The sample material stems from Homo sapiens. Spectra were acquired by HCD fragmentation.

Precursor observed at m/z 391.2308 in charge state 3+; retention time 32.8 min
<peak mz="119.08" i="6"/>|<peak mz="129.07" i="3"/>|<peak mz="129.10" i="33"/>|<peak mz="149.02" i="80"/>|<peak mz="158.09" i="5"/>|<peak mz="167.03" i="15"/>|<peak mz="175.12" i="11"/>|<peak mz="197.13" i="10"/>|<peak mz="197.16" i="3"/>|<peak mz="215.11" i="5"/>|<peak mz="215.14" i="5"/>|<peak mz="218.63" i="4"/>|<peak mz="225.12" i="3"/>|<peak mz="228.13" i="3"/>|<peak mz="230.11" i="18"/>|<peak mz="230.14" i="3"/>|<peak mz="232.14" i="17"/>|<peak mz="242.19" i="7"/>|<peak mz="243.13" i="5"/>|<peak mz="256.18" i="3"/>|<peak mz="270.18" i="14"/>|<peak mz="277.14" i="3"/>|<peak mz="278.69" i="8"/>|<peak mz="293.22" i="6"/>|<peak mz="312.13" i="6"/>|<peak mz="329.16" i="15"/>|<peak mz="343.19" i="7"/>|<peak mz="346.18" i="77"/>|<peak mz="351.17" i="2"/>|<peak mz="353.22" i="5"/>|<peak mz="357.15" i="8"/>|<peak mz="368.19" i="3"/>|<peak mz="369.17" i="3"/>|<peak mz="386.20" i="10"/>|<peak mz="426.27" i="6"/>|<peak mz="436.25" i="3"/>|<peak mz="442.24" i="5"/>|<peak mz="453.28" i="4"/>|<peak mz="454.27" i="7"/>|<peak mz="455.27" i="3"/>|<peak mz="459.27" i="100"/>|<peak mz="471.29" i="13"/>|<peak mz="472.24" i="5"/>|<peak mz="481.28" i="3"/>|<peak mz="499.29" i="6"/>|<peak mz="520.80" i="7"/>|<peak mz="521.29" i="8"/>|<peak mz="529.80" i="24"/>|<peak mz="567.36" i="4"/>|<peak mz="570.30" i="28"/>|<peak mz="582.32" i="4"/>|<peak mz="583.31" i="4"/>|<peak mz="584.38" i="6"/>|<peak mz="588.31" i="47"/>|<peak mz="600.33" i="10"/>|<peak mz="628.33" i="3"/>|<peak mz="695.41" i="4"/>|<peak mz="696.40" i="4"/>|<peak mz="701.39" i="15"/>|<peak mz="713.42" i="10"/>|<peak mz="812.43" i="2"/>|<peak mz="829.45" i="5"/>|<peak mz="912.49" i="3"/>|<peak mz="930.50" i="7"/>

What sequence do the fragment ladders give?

The 3+ precursor ion, m/z 391.2308, has neutral mass 1170.671 Da.

The y series is read from the C-terminus and starts from water plus a proton (19.018):
y1 175.12: +156.10 = R
y2 232.14: +57.02 = G
y3 346.18: +114.04 = N
y4 459.27: +113.09 = L/I
y5 588.31: +129.04 = E
y6 701.39: +113.08 = L/I
y7 829.45: +128.06 = Q
y8 930.50: +101.05 = T
Going from the last y ion to the whole peptide (MH+): 241.18 = maybe K + L/I; order not shown

b series (read from the N-terminus; start 1.007, a proton):
b2 242.19: +241.18 = maybe K + L/I; order not shown
b4 471.29: +229.10 = maybe Q + T; order not shown
b5 584.38: +113.09 = L/I
b6 713.42: +129.04 = E

These singly charged ions give only part of the sequence: [241.18]TQLELNGR. Any L could be I.

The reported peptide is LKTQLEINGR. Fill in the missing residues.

241.18 Da is LK, whose residues add up to 241.179.
The whole peptide comes to 1170.672 Da, against 1170.671 measured.

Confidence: 99%
Labelled peaks: {"175.12": "y1", "232.14": "y2", "346.18": "y3", "459.27": "y4", "230.14": "y4 2+", "588.31": "y5", "701.39": "y6", "829.45": "y7", "930.50": "y8", "529.80": "y9 2+", "242.19": "b2", "471.29": "b4", "584.38": "b5", "713.42": "b6", "499.29": "b9 2+", "158.09": "y1-NH3", "215.11": "y2-NH3", "329.16": "y3-NH3", "442.24": "y4-NH3", "570.30": "y5-H2O", "812.43": "y7-NH3", "912.49": "y8-H2O", "520.80": "y9-H2O 2+", "521.29": "y9-NH3 2+", "453.28": "b4-H2O", "454.27": "b4-NH3", "695.41": "b6-H2O", "696.40": "b6-NH3", "215.14": "int LE-CO", "225.12": "int LE-H2O", "228.13": "int IN", "230.11": "int TQ", "243.13": "int LE", "343.19": "int TQL", "472.24": "int TQLE"}